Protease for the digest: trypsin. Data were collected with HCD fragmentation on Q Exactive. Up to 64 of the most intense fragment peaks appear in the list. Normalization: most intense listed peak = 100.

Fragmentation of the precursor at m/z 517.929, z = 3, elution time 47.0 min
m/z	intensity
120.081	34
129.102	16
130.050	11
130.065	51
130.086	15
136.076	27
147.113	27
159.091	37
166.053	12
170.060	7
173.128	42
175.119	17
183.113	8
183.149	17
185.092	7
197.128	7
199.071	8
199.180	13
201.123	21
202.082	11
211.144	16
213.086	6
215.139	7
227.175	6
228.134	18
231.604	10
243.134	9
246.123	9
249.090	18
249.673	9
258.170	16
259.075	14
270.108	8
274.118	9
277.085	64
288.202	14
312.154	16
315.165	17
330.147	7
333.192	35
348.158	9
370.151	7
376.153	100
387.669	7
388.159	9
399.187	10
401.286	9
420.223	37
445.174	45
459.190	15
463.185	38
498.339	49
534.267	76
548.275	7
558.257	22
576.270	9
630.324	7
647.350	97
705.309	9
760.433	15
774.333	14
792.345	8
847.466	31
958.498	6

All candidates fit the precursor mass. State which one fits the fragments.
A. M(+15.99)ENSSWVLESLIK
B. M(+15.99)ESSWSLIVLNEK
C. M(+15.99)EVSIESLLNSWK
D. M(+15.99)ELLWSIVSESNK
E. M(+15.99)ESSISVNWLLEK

Option C: M(+15.99)EVSIESLLNSWK.

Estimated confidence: near certain, 99%
Marked peaks: b_3 376.15, y_5 647.35, y_4 534.27, b_2 277.09, b_4-H2O 445.17, internal SI-CO 173.13, b_4 463.19, W immonium 159.09, y_3 420.22, y_2 333.19, y_7 847.47, y_1 147.11, b_5-H2O 558.26, internal SI 201.12, a_2 249.09, internal LN 228.13, internal LNS 315.17, y_1-H2O 129.10, b_3-CH4SO 312.15, y_1-NH3 130.09, y_6 760.43, b_7-H2O 774.33, b_2-H2O 259.08, internal LL-CO 199.18, internal NS 202.08, b_4-CH4SO 399.19, internal IE 243.13, b_6 705.31, internal SW-CO 246.12, a_3 348.16, b_5 576.27, internal SW 274.12, internal NSW 388.16, internal SI-H2O 183.11, b_7 792.35, internal NSW-H2O 370.15, internal IE-CO 215.14, a_5 548.28, y_5-NH3 630.32, y_8-H2O 958.50, b_2-CH4SO 213.09, internal LL 227.18